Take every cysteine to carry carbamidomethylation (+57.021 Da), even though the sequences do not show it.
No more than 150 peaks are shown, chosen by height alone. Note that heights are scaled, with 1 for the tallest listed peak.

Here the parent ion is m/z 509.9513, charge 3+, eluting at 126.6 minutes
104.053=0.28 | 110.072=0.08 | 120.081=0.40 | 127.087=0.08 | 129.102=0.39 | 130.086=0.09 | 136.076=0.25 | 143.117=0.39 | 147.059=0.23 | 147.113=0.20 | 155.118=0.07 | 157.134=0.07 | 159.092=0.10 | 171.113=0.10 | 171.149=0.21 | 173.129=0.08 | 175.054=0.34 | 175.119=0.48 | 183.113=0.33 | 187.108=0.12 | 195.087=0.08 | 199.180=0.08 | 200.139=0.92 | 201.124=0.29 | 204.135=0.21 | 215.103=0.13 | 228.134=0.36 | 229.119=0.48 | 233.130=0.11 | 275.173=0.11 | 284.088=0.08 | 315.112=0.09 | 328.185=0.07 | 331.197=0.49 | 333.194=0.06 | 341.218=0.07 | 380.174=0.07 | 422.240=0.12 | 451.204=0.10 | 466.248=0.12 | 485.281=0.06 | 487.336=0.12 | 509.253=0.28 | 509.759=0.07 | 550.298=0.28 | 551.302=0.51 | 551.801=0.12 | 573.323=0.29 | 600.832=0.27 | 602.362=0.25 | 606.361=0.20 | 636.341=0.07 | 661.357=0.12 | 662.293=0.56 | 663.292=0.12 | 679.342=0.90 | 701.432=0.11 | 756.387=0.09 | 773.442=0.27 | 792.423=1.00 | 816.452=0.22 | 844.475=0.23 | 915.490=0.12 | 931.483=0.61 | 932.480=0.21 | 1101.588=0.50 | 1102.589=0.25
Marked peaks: 175.119 y(1) +R | 487.336 y(4) +KLA | 602.362 y(5) +D | 701.432 y(6) +V | 816.452 y(7) +D | 931.483 y(8) +D | 466.248 y(8)^2 | 1101.588 y(10) +GI | 551.302 y(10)^2 | 600.832 y(11)^2 +V | 229.119 b(2) +ID | 328.185 b(3) +V | 201.124 a(2) | 551.801 y(10)^2 iso1 | 932.480 y(8) iso1 | 1102.589 y(10) iso1
Ranked matches:
1) IDVVGIDDVDKLAR, probability 99%
Modified residues: none
Elemental formula: C66H114N18O23
Theoretical neutral mass: 1526.8304 Da
Mass error: +1.1 ppm
Matched intensity: 29%
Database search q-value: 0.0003

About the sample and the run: Enzyme used for proteolysis: trypsin. Run on Q Exactive.